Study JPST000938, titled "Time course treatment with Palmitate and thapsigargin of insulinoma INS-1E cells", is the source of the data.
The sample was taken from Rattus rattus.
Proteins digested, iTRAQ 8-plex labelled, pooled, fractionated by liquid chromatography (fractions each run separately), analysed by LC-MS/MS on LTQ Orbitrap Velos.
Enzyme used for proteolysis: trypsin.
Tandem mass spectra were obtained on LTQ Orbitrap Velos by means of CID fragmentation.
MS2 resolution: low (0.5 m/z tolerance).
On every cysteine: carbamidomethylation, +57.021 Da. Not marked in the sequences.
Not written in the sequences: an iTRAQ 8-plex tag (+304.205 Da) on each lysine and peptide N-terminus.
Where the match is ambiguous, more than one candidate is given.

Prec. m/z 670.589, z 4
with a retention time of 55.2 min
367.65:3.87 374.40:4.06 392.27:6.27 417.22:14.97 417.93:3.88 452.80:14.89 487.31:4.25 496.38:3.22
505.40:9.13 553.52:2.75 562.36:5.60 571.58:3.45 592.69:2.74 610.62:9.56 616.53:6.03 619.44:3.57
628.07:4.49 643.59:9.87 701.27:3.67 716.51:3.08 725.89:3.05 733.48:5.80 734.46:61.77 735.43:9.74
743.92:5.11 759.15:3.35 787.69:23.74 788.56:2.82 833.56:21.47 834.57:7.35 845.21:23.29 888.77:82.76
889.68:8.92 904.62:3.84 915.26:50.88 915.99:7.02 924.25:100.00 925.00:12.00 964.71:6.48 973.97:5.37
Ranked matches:
#1 SLGGDVASDGDFLIFEGNRYSR: 99%
Modifications: only the fixed ones
Bond coverage: 10 of 21
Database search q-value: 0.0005
Protein: Transcription elongation factor SPT5 (Supt5h, A0A8I5ZR84)
Protein positions: 346-367
Precursor neutral mass: 2678.327 Da
Residues whose order the peaks leave open: D11-R22
Peak annotations: 924.25 y16++, 888.77 y15++, 734.46 b5, 787.69 y13++, 845.21 y14++, 833.56 b6, 417.22 b6++, 452.80 b7++, 505.40 b2, 834.57 b6 iso1, 392.27 b1, 562.36 b3, 904.62 b7, 619.44 b4, 759.15 y12++, 716.51 b5-H2O